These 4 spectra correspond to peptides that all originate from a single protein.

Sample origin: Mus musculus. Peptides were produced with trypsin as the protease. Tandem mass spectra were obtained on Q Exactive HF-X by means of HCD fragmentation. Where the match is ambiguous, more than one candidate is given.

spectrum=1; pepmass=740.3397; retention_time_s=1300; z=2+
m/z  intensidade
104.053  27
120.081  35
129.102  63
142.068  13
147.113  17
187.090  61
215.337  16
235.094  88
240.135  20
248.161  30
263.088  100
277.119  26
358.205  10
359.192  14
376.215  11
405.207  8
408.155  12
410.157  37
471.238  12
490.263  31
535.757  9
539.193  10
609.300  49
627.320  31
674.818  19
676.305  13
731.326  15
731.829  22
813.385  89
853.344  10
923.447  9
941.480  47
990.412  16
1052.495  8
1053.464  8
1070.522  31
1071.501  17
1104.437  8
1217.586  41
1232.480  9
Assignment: MMFEKGEHNQTK
Assignment confidence: 0.99
Labelled peaks: 147.11 -> y1, 248.16 -> y2, 376.22 -> y3, 490.26 -> y4, 627.32 -> y5, 813.39 -> y7, 941.48 -> y8, 471.24 -> y8++, 1070.52 -> y9, 535.76 -> y9++, 1217.59 -> y10, 609.30 -> y10++, 674.82 -> y11++, 263.09 -> b2, 410.16 -> b3, 539.19 -> b4, 853.34 -> b7, 990.41 -> b8, 129.10 -> y1-H2O, 358.21 -> y3-H2O, 359.19 -> y3-NH3, 1052.50 -> y9-H2O, 235.09 -> a2, 731.33 -> parent-H2O++, 731.83 -> parent-NH3++, 277.12 -> int FE, 408.16 -> int MFE, 104.05 -> imm M, 120.08 -> imm F

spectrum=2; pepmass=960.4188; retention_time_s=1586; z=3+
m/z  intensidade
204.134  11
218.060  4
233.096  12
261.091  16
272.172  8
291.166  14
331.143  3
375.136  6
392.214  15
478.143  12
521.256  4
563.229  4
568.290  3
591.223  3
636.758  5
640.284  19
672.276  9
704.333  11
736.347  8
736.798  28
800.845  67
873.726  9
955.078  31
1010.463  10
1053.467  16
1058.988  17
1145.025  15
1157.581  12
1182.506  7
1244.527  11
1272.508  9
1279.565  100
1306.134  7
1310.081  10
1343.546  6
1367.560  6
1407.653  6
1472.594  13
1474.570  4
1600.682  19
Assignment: MENCLGDSRHEAEKPETSENTETSGK
Assignment confidence: 0.99
Labelled peaks: 204.13 -> y2, 291.17 -> y3, 392.21 -> y4, 521.26 -> y5, 736.35 -> y7, 1053.47 -> y10, 1182.51 -> y11, 1279.57 -> y12, 640.28 -> y12++, 1407.65 -> y13, 704.33 -> y13++, 1058.99 -> y19++, 1145.03 -> y21++, 1310.08 -> y24++, 873.73 -> y24+++, 261.09 -> b2, 375.14 -> b3, 478.14 -> b4, 591.22 -> b5, 1272.51 -> b11, 636.76 -> b11++, 1343.55 -> b12, 672.28 -> b12++, 1472.59 -> b13, 736.80 -> b13++, 1600.68 -> b14, 800.85 -> b14++, 1244.53 -> b22++, 563.23 -> b10-H2O++, 233.10 -> a2, 218.06 -> int NC, 331.14 -> int NCL

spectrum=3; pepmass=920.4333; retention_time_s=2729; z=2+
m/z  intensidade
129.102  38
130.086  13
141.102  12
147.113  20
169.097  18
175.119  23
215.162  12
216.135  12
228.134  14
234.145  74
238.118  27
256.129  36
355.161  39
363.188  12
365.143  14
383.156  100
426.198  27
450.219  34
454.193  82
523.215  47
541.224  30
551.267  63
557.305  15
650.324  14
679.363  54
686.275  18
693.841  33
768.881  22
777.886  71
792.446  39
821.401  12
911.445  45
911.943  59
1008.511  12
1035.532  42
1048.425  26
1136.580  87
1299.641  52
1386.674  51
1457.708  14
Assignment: (-17.03)-QSSPASYTNELKTSESK
Assignment confidence: 0.99
Labelled peaks: 147.11 -> y1, 234.15 -> y2, 363.19 -> y3, 450.22 -> y4, 551.27 -> y5, 679.36 -> y6, 792.45 -> y7, 1035.53 -> y9, 1136.58 -> y10, 1299.64 -> y11, 650.32 -> y11++, 1386.67 -> y12, 693.84 -> y12++, 1457.71 -> y13, 777.89 -> y14++, 821.40 -> y15++, 383.16 -> b4, 454.19 -> b5, 541.22 -> b6, 1048.43 -> b10, 129.10 -> y1-H2O, 130.09 -> y1-NH3, 216.14 -> y2-H2O, 768.88 -> y14-H2O++, 365.14 -> b4-H2O, 523.22 -> b6-H2O, 686.28 -> b7-H2O, 355.16 -> a4, 426.20 -> a5, 141.10 -> int PA-CO, 169.10 -> int PA, 238.12 -> int SPA-H2O, 256.13 -> int SPA

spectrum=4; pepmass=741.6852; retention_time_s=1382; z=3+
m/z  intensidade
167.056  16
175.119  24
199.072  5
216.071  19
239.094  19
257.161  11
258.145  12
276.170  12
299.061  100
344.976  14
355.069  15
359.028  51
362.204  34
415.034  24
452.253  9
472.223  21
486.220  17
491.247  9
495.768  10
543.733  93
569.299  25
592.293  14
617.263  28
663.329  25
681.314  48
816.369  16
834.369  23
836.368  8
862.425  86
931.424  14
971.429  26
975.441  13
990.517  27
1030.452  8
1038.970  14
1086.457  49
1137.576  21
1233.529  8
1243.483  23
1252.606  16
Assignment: YPRSENSHDFKAQATESQK
Assignment confidence: 0.99
Labelled peaks: 362.20 -> y3, 491.25 -> y4, 592.29 -> y5, 663.33 -> y6, 862.43 -> y8, 990.52 -> y9, 495.77 -> y9++, 1137.58 -> y10, 569.30 -> y10++, 1252.61 -> y11, 834.37 -> b7, 971.43 -> b8, 486.22 -> b8++, 1086.46 -> b9, 543.73 -> b9++, 1233.53 -> b10, 617.26 -> b10++, 681.31 -> b11++, 816.37 -> b14++, 931.42 -> b16++, 1038.97 -> b18++, 257.16 -> y2-H2O, 258.15 -> y2-NH3, 1030.45 -> b18-NH3++, 276.17 -> int FK

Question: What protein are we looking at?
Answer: LIM domain and actin-binding protein 1 (Lima1, Q9ERG0).

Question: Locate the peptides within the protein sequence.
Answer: YPRSENSHDFKAQATESQK (142-160), MENCLGDSRHEAEKPETSENTETSGK (161-186), MMFEKGEHNQTK (199-210), QSSPASYTNELKTSESK (281-297).

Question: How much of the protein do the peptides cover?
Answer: The protein has 753 residues and they cover 74 of them (10%).